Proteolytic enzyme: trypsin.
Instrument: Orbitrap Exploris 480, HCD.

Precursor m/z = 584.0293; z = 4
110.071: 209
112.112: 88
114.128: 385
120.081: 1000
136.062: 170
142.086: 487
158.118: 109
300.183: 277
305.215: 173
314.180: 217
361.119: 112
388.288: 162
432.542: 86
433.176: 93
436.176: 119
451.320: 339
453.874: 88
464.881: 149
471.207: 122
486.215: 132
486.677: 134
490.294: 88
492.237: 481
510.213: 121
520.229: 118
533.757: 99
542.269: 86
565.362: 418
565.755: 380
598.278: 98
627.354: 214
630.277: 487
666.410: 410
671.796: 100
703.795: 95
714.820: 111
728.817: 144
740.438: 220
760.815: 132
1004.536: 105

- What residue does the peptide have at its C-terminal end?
  The residue is lysine (K).

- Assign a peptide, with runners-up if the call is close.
  (tmtpro)-QGHIY(ph)M(ox)EM(ox)NFTNK(tmtpro)
ID confidence: 99%
Alternatives: -

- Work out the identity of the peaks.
    110.071 imm H
  120.081 imm F
  305.215 whole tag
  314.180 b3^2
  451.320 y1
  490.294 b2
  492.237 b5^2
  565.362 y2
  565.755 b6^2
  627.354 b3
  630.277 b7^2
  666.410 y3
  703.795 b8^2
  740.438 b4
  760.815 b9^2

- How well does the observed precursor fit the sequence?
  The m/z calculates to 584.0292, so the error is +0.1 ppm.

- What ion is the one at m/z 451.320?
  The peak at m/z 451.320 belongs to y1, i.e. the last residue (K), charge 1+.

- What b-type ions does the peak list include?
  b2, b3, b4, b5, b6, b7, b8 and b9.